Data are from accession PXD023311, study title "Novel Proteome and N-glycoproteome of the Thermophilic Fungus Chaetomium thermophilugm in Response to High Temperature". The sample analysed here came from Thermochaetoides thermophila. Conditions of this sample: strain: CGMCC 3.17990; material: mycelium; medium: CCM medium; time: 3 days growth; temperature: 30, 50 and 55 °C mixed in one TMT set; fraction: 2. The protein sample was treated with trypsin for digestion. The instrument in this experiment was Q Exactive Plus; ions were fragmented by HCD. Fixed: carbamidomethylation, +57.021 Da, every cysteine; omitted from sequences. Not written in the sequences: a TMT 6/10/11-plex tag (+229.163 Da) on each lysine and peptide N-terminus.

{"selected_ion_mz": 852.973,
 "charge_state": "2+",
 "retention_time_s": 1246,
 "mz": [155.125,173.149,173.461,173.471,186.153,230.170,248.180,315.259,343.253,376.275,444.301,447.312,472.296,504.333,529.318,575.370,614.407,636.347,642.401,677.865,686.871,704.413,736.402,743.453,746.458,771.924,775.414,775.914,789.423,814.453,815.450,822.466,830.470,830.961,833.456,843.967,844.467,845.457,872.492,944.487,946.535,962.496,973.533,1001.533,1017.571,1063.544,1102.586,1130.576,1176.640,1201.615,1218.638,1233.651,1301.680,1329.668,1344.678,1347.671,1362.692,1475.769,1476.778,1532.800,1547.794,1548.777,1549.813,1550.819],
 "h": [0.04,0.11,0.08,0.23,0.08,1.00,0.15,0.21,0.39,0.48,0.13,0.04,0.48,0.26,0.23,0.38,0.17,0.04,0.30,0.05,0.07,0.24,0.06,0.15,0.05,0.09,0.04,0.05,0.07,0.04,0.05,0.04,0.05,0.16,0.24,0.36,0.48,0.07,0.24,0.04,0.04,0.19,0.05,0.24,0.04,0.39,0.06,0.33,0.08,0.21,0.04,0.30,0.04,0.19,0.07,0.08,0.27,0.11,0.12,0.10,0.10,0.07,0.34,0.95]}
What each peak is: {"y1": 376.275, "y2": 504.333, "y3": 575.370, "y4": 704.413, "y5": 833.456, "y6": 962.496, "y7": 1063.544, "y9": 1233.651, "y10": 1362.692, "b1": 343.253, "b2": 472.296, "b3": 529.318, "b4": 642.401, "b5": 743.453, "b6": 872.492, "b7": 1001.533, "b8": 1130.576, "b9": 1201.615, "b10": 1329.668, "y5-18": 815.450, "y6-18": 944.487, "y10-18": 1344.678, "a1": 315.259, "a2": 444.301, "a4": 614.407, "a7": 973.533, "a8": 1102.586, "a10": 1301.680, "precursor-18(2+)": 843.967, "precursor-17(2+)": 844.467, "cleaved tag": 230.170}
Best hit: LEGLTEEEAQK 0.99
Calculated mass: 1703.9347 Da
Backbone bonds with an ion: 10 of 10
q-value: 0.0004
Source protein: Major facilitator superfamily (MFS) profile domain-containing protein (CTHT_0000710, G0RYV5)
Position in protein: 483-493
Neutral mass: 1703.931 Da
Order not fixed by the main ion series: none